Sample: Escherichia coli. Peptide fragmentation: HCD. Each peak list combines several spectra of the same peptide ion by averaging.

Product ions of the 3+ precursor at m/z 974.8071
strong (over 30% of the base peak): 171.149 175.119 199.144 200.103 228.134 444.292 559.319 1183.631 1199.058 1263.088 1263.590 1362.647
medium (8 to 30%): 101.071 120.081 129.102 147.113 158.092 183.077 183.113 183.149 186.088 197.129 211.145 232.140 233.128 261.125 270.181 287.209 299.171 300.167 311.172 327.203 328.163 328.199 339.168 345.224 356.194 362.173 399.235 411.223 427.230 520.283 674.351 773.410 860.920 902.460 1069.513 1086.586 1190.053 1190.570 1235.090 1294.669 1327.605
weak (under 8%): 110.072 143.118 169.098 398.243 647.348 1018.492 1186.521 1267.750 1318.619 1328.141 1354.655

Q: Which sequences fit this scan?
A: VVAQGAPYTWENLC[Carbamidomethyl]QPLAEVDDVLGR, carrying a sodium ion in place of a proton (+21.982 Da) at an undetermined site
Estimated confidence: confident, 99%

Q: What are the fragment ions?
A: 101.07 imm. Q; 158.09 y1-NH3; 169.10 int(AP); 171.15 a2; 175.12 y1; 183.15 int(PL-CO); 186.09 int(QG); 199.14 b2; 200.10 int(AQ); 211.15 int(PL); 228.13 int(NL); 232.14 y2; 233.13 int(PY-CO); 261.13 int(PY); 270.18 b3; 299.17 int(VAQ); 328.16 int(AQGA); 328.20 y3-NH3; 345.22 y3; 356.19 int(VAQG); 362.17 int(PYT); 398.24 b4; 411.22 int(PLAE); 444.29 y4; 559.32 y5; 647.35 y12-H2O 2+; 674.35 y6; 773.41 y7; 902.46 y8; 1018.49 y17 2+; 1086.59 y10; 1183.63 y11; 1190.05 y20-H2O 2+; 1190.57 y20-H2O 2+ 13C; 1199.06 y20 2+; 1263.09 y22 2+; 1263.59 y22 2+ 13C; 1294.67 y12-NH3; 1318.62 y23-NH3 2+; 1362.65 y24 2+

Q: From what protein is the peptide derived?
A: Oligopeptidase A (prlC, P27298), residues 40 to 65.

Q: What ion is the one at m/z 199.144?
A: m/z 199.144 represents b2, namely the first 2 residues (VV), charge 1+.

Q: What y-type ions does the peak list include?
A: y1, y2, y3, y4, y5, y6, y7, y8, y10, y11, y17, y20, y22 and y24.